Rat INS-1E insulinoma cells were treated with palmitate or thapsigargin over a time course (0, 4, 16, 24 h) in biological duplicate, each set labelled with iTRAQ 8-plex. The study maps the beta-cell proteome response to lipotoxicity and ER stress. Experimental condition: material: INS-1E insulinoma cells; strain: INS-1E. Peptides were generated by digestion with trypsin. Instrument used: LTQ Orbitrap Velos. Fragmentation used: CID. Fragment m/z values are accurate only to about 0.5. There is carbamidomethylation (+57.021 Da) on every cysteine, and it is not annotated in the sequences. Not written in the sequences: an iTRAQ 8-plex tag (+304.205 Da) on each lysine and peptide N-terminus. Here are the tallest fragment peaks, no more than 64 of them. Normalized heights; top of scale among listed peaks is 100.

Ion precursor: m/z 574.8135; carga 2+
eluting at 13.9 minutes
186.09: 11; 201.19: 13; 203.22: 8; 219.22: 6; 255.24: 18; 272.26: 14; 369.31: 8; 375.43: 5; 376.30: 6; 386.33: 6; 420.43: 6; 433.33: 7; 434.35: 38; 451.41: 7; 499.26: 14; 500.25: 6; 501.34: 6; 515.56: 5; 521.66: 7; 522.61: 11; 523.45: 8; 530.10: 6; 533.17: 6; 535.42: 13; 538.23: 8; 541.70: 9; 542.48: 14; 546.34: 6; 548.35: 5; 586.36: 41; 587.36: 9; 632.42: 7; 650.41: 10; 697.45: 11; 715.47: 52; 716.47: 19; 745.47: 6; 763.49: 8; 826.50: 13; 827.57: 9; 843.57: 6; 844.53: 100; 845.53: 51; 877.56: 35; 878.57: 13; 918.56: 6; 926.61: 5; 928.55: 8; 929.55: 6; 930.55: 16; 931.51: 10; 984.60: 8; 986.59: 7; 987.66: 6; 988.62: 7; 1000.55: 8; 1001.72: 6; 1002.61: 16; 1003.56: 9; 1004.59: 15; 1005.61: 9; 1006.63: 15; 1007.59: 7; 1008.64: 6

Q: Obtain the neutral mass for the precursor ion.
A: Computed: 1147.612 Da. Method: (m/z − 1.00728) × 2.

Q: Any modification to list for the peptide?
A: No, nothing to report.

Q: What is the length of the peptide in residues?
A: 7 amino acid residues.

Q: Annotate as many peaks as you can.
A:
272.26,y2 +PR
386.33,y3 +N
499.26,y4 +L
586.36,y5 +S
715.47,y6 +E
434.35,b1 +E
650.41,b3 +ES
763.49,b4 +L
877.56,b5 +N
255.24,y2-NH3
369.31,y3-NH3
697.45,y6-H2O
546.34,b2-NH3
632.42,b3-H2O
745.47,b4-H2O
535.42,a2
500.25,y4 iso1
587.36,y5 iso1
716.47,y6 iso1
878.57,b5 iso1

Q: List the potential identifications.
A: EESLNPR
P(correct): 0.99

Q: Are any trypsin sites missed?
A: It has none.

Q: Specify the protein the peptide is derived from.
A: Phosphatidylinositol 3,4,5-trisphosphate 5-phosphatase 2 (Inppl1, Q9WVR3, Rattus norvegicus), residues 955 to 961.

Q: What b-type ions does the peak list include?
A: b1, b3, b4 and b5.

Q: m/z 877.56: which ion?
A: It is b5 at m/z 877.56: the first 5 residues (EESLN), charge 1+.